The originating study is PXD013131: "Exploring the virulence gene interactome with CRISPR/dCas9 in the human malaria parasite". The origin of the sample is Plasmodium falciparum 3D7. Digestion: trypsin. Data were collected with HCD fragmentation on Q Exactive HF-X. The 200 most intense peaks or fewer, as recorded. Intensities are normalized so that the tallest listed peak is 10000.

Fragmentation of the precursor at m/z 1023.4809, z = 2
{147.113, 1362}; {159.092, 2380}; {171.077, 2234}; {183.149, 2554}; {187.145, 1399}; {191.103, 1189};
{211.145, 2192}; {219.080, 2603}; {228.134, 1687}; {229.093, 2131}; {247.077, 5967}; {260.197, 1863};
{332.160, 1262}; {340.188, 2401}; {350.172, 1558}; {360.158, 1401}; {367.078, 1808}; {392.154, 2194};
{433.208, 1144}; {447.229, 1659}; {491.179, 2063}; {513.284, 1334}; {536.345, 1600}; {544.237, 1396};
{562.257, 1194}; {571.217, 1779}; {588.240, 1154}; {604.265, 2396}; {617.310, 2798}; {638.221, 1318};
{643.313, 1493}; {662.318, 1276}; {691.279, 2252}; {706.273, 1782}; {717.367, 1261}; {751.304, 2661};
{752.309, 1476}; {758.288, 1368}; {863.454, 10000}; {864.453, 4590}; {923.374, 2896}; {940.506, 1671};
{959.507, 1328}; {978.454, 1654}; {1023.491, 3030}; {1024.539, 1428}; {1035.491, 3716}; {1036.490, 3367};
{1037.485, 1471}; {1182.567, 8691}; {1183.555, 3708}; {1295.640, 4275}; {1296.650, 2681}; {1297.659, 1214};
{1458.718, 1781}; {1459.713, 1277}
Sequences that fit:
1) DMINNYIFGDPDDYIIK (confident)
Mods: none
Matched intensity: 60%
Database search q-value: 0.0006
Precursor neutral mass: 2044.947 Da
Ions assigned: 147.11 = y1, 260.20 = y2, 536.35 = y4, 863.45 = y7, 1035.49 = y9, 1182.57 = y10, 1295.64 = y11, 1458.72 = y12, 247.08 = b2, 360.16 = b3, 588.24 = b5, 751.30 = b6, 571.22 = b5-NH3, 219.08 = a2, 332.16 = a3, 228.13 = internal-IN, 229.09 = internal-NN, 392.15 = internal-NNY, 433.21 = internal-IFGD, 491.18 = internal-PDDY, 604.27 = internal-PDDYI, 752.31 = b6+i, 864.45 = y7+i, 1036.49 = y9+i, 1037.49 = y9+2i, 1296.65 = y11+i, 1297.66 = y11+2i, 1459.71 = y12+i